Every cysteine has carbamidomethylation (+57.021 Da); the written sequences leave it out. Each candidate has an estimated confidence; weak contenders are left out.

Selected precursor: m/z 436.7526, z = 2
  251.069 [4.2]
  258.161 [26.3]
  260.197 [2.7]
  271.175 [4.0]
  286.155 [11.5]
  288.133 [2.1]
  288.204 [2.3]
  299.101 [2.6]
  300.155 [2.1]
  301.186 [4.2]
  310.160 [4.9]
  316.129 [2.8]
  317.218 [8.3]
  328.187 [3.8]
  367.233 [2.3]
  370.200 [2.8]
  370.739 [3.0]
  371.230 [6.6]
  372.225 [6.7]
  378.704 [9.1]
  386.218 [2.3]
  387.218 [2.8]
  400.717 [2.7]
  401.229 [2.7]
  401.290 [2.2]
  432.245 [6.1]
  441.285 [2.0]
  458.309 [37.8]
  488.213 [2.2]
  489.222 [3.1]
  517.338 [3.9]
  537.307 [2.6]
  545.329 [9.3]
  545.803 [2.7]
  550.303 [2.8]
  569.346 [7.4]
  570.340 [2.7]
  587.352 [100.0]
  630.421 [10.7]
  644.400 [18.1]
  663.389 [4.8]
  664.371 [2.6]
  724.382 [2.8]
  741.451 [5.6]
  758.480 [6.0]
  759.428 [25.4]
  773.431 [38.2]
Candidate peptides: {"VWEGLLR": "confident"}
Mods: none; Calculated mass: 871.4916 Da; Backbone bonds with an ion: 5 of 6; From protein: Cytochrome BD ubiquinol oxidase subunit II (BHS09_34650, A0AAE6G6B5); Position in protein: 226-232; Residues whose order the peaks leave open: L6-R7
Interpreted peaks: 288.204 y(2); 401.290 y(3); 458.309 y(4); 587.352 y(5); 773.431 y(6); 387.218 y(6)^2; 286.155 b(2); 271.175 y(2)-NH3; 441.285 y(4)-NH3; 569.346 y(5)-H2O; 378.704 y(6)-NH3^2; 258.161 a(2); 288.133 int WE-CO; 300.155 int EGL; 316.129 int WE

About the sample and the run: Species of origin: Myxococcus xanthus. Sample details: material: cells; treatment: biotin 100 µM and cephalexin 35 µg/ml; time: 4 h; medium: 1% CTT liquid medium; extract: streptavidin enrichment of biotinylated proteins, on-bead tryptic digest. Digestion protease: trypsin. Measured on Orbitrap Exploris 480 (HCD).